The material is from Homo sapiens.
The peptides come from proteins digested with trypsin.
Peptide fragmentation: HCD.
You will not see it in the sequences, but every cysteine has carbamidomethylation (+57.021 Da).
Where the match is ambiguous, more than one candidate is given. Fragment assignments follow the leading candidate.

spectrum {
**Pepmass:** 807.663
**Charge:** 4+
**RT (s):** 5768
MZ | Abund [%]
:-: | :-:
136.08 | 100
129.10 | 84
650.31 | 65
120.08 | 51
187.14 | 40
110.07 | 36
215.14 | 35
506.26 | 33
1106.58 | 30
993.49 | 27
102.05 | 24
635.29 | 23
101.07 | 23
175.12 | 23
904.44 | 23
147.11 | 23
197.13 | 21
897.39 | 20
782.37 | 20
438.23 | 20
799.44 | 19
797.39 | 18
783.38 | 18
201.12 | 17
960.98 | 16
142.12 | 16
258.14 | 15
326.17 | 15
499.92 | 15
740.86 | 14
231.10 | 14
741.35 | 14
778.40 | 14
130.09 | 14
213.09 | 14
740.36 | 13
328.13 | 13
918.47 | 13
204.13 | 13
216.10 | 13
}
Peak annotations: 147.11 = y1 +K, 438.23 = y3 +YQ, 650.31 = y5 +PD, 778.40 = y6 +K, 993.49 = y8 +NT, 1106.58 = y9 +L, 904.44 = y16(2+), 960.98 = y17(2+) +L, 215.14 = b2 +IT, 129.10 = y1-H2O, 130.09 = y1-NH3, 258.14 = y2-NH3, 197.13 = b2-H2O, 326.17 = b3-H2O, 187.14 = a2, 213.09 = internal PD, 216.10 = internal SQ, 231.10 = internal TE, 101.07 = Imm-Q, 102.05 = Imm-E, 136.08 = Imm-Y
Matches:
1. ITEVKVEPM[+15.9949]TYLGSSQNEVLNTKPDYQK (0.90)
PTMs: oxidation on M9
Elemental formula: C141H227N35O49S
Explained intensity: 62%
Bonds covered: 9 of 27
Measured neutral mass: 3226.623 Da